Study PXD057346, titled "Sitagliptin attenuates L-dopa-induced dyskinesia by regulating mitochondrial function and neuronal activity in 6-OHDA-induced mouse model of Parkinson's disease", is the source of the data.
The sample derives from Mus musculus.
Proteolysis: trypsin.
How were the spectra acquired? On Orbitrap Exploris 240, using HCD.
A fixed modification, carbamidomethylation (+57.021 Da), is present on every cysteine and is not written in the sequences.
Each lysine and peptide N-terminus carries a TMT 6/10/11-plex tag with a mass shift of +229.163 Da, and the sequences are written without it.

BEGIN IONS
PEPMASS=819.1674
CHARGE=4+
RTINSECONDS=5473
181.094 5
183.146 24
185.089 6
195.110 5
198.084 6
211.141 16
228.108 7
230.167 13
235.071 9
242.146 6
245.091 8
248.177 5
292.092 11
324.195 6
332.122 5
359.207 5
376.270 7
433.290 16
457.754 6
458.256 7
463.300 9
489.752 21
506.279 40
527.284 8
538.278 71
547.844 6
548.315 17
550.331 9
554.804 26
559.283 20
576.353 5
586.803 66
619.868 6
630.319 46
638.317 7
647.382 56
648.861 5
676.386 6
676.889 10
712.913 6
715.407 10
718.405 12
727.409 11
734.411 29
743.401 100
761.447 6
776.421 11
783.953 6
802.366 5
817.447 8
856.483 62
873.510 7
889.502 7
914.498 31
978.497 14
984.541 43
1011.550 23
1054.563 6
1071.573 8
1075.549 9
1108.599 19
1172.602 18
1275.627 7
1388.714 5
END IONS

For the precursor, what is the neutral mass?
By the relation M = (m/z − 1.00728) × 4, M is 3272.640 Da.

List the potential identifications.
{"EAEALLQSM(ox)GLTTDSPIVPPPM(ox)SPSSK": "99%"}

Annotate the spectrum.
m/z 183.146: int. PI-CO
m/z 185.089: int. SP
m/z 195.110: int. PP
m/z 211.141: int. PI
m/z 230.167: whole tag
m/z 235.071: int. SM(ox)
m/z 242.146: int. LQ
m/z 245.091: int. PM(ox)
m/z 292.092: int. SM(ox)G
m/z 324.195: y4²⁺
m/z 332.122: int. PM(ox)S
m/z 359.207: b1
m/z 376.270: y1
m/z 457.754: y7-CH4SO²⁺
m/z 458.256: y7-CH4SO²⁺ isotope
m/z 463.300: y2
m/z 489.752: y7²⁺
m/z 506.279: y8-CH4SO²⁺
m/z 538.278: y8²⁺
m/z 550.331: y3
m/z 554.804: y9-CH4SO²⁺
m/z 559.283: b3
m/z 586.803: y9²⁺
m/z 630.319: b4
m/z 647.382: y4
m/z 715.407: a5
m/z 734.411: y5
m/z 743.401: b5
m/z 817.447: y6-CH4SO
m/z 856.483: b6
m/z 914.498: y7-CH4SO
m/z 978.497: y7
m/z 984.541: b7
m/z 1011.550: y8-CH4SO
m/z 1071.573: b8
m/z 1075.549: y8
m/z 1108.599: y9-CH4SO
m/z 1172.602: y9
m/z 1275.627: b10
m/z 1388.714: b11

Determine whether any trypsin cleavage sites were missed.
No site was missed.

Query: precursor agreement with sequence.
A theoretical m/z of 819.1804 puts the error at -15.9 ppm.

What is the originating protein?
Cytoplasmic dynein 1 intermediate chain 2 (Dync1i2, O88487), residues 59 to 85.

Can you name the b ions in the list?
b1, b3, b4, b5, b6, b7, b8, b10 and b11.